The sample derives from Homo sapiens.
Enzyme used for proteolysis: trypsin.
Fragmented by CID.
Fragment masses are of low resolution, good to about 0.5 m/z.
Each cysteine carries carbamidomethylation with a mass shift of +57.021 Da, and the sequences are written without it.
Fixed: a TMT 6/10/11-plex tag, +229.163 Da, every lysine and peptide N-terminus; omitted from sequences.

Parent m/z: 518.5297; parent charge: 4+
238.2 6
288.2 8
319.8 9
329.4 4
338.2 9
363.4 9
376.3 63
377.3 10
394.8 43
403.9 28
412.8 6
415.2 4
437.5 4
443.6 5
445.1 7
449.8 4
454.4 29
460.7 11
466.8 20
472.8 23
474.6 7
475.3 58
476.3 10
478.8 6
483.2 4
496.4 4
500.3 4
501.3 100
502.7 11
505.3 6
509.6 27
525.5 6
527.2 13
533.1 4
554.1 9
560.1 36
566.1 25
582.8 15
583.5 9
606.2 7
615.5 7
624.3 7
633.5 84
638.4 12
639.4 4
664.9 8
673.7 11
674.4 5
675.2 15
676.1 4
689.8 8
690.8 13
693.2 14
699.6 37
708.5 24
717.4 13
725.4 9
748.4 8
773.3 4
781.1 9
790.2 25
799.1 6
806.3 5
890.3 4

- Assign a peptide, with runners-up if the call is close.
  DSSSSLTDPQVSYVK
Posterior probability: 0.99

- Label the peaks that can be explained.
  - y2++, 238.2
- y3++, 319.8
- y4++, 363.4
- y1, 376.3
- y1 iso1, 377.3
- y5++, 412.8
- b7++, 454.4
- y2, 475.3
- y2 iso1, 476.3
- b3-H2O, 501.3
- y7++, 525.5
- b9++, 560.1
- y8++, 582.8
- b4, 606.2
- y9++, 633.5
- y3, 638.4
- y3 iso1, 639.4
- b11-H2O++, 664.9
- b11++, 673.7
- y10++, 689.8
- b5, 693.2
- b12-H2O++ or y4-NH3, 708.5
- b12++, 717.4
- y4, 725.4
- b13++, 799.1
- b6, 806.3

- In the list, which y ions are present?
  y1, y2, y3, y4, y5, y7, y8, y9 and y10.

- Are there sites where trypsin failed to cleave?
  Missed cleavages: none.

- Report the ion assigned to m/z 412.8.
  Ion y5++ is the peak at m/z 412.8: the last 5 residues (VSYVK), charge 2+.